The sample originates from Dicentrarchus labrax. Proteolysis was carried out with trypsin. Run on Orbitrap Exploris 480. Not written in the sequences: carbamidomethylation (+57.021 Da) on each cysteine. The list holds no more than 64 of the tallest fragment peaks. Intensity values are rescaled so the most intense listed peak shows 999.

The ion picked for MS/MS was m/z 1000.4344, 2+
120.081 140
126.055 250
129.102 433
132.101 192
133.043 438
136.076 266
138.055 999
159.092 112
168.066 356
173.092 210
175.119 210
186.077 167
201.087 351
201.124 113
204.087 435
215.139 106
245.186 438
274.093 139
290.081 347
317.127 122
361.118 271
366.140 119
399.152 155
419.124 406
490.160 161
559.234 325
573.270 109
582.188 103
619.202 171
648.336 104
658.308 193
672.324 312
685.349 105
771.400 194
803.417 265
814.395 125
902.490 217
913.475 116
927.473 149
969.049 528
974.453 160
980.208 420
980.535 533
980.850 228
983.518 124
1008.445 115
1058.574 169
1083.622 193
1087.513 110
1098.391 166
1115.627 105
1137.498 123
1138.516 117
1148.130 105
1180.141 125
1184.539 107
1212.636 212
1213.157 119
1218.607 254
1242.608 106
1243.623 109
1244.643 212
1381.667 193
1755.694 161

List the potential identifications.
AECEEYCGVVKDDAELL (confidence 99%)

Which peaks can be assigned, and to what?
132.101: y1+; 133.043: C(cam) immonium; 136.076: Y immonium; 173.092: a2+; 201.087: b2+; 245.186: y2+; 317.127: internal-CGV; 361.118: b3+; 419.124: internal-ECE; 490.160: b4+; 582.188: internal-CEEY; 619.202: b5+; 803.417: y7+; 902.490: y8+; 1058.574: y10+; 1098.391: b9+; 1218.607: y11+; 1381.667: y12+; 1755.694: b15+

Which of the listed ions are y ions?
y1, y2, y7, y8, y10, y11 and y12.